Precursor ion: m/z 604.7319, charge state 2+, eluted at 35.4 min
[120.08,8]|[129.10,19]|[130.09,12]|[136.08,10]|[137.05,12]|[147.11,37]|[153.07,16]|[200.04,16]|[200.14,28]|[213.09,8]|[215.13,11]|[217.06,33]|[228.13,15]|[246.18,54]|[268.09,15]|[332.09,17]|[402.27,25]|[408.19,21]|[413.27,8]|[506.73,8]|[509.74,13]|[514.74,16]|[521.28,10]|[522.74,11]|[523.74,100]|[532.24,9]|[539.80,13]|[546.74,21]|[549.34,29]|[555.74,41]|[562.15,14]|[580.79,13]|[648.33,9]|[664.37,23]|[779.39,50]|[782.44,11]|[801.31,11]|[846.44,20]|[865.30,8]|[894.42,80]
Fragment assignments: y1 = 147.11; y2 = 246.18; y4 = 402.27; y5 = 549.34; y6 = 664.37; y7 = 779.39; y8 = 894.42; y1-H2O = 129.10; y1-NH3 = 130.09; b2-H3PO4 = 217.06; b3-H3PO4 = 332.09; b5-H3PO4 = 562.15; b8-H3PO4 = 865.30; p-H3PO4 2+ = 555.74; Imm-F = 120.08
Rank 1: S(ph)M(ox)DDDFGVVK, almost certain
Modified residues: phosphorylation on S1 and oxidation on M2 | Mass error: +2.0 ppm | Backbone bonds with an ion: 7 of 9 | Protein match: Segment polarity protein dishevelled homolog DVL-3 (DVL3, Q92997) | Location: 48-57 | Species: Homo sapiens | Stretches of unproven order: S1-M2, G7-V8

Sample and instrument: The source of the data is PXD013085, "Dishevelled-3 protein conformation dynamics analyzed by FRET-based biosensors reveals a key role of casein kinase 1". Origin (species): Homo sapiens. Sample conditions: strain: HEK293; material: immunoprecipitated FLAG-DVL3 gel band from cells; genotype: FLAG-DVL3 overexpression; extract: TiO2 phosphopeptide enrichment; method: nanoLC-MS/MS DDA HCD, 65 min gradient. Proteolysis: trypsin. Which fragmentation method? HCD.